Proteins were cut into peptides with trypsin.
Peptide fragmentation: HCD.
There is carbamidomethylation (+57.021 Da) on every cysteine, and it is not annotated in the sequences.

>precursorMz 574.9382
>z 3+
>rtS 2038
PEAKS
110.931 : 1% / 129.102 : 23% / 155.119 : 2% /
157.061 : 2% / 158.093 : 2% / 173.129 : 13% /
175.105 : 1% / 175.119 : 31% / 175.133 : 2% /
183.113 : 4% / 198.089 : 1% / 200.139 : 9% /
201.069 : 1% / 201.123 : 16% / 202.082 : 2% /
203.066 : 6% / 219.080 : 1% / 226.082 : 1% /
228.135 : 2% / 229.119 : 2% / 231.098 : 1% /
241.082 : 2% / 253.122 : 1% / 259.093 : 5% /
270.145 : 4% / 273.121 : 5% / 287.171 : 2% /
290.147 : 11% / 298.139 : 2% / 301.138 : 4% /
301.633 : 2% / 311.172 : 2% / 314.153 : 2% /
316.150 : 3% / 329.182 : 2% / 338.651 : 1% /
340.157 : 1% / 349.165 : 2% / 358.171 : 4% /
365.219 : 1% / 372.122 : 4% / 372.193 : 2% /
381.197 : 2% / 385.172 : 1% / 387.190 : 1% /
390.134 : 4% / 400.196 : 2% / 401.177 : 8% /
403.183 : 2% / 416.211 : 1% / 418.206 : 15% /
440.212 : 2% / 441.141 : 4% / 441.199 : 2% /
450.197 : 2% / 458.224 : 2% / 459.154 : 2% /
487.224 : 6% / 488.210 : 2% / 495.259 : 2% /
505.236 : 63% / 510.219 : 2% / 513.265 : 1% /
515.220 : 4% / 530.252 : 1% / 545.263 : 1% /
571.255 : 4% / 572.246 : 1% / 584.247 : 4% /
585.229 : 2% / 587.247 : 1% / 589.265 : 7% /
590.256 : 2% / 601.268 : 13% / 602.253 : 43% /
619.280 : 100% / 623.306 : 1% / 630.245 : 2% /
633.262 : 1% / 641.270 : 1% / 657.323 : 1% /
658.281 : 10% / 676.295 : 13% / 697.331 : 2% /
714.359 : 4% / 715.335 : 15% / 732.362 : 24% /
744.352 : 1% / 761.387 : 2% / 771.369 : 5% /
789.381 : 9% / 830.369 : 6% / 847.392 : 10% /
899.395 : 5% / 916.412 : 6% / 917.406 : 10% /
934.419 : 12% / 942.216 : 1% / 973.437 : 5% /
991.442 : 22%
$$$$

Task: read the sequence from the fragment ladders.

At charge 3+, a precursor m/z of 574.9382 gives a neutral mass of 1721.793 Da.

y ladder (C-terminus first), start = water + proton (19.018):
y1 175.119: +156.101 = R
y2 290.147: +115.028 = D
y3 418.206: +128.059 = Q
y4 505.236: +87.030 = S
y5 619.280: +114.044 = N
y6 732.362: +113.082 = L/I
y7 847.392: +115.030 = D
y8 934.419: +87.027 = S
Delta mass, final y ion to intact peptide (MH+): 788.38 = an unassigned stretch

b fragments, read from the N-terminus, starting with one proton (1.007):
b2 200.139: +199.132 = a gap (could be A + K, in either order)
b3 329.182: +129.043 = E
b4 458.224: +129.042 = E
b5 589.265: +131.041 = M
b6 676.295: +87.030 = S
b7 789.381: +113.086 = L/I
b9 991.442: +202.061 = a gap (could be A + M, or D + S, in either order)

So far the sequence reads <gap 199.132>EEMSLSDLNSQDR, with masses in place of the unread parts. Mass does not tell L from I, so L stands for either.

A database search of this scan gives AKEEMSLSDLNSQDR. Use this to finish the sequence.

AK weighs 199.132, for the gap of 199.132.
Whole peptide: calculated 1721.789 Da, measured 1721.793.

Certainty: very high
Annotation:
- 175.119: y1
- 290.147: y2
- 418.206: y3
- 505.236: y4
- 253.122: y4(2+)
- 619.280: y5
- 732.362: y6
- 847.392: y7
- 934.419: y8
- 200.139: b2
- 329.182: b3
- 458.224: b4
- 589.265: b5
- 676.295: b6
- 338.651: b6(2+)
- 789.381: b7
- 991.442: b9
- 158.093: y1-17
- 273.121: y2-17
- 400.196: y3-18
- 401.177: y3-17
- 487.224: y4-18
- 488.210: y4-17
- 601.268: y5-18
- 602.253: y5-17
- 301.138: y5-18(2+)
- 301.633: y5-17(2+)
- 714.359: y6-18
- 715.335: y6-17
- 358.171: y6-17(2+)
- 830.369: y7-17
- 916.412: y8-18
- 183.113: b2-17
- 311.172: b3-18
- 440.212: b4-18
- 441.199: b4-17
- 571.255: b5-18
- 658.281: b6-18
- 771.369: b7-18
- 973.437: b9-18
- 761.387: a7
- 173.129: internal SL-28
- 201.069: internal MS-18
- 201.123: internal SL
- 202.082: internal NS
- 203.066: internal SD
- 219.080: internal MS
- 228.135: internal LN
- 229.119: internal DL
- 231.098: internal EE-28
- 241.082: internal EE-18
- 259.093: internal EE
- 298.139: internal LSD-18
- 316.150: internal LSD
- 372.122: internal EEM-18
- 387.190: internal KEE
- 390.134: internal EEM
- 403.183: internal SLSD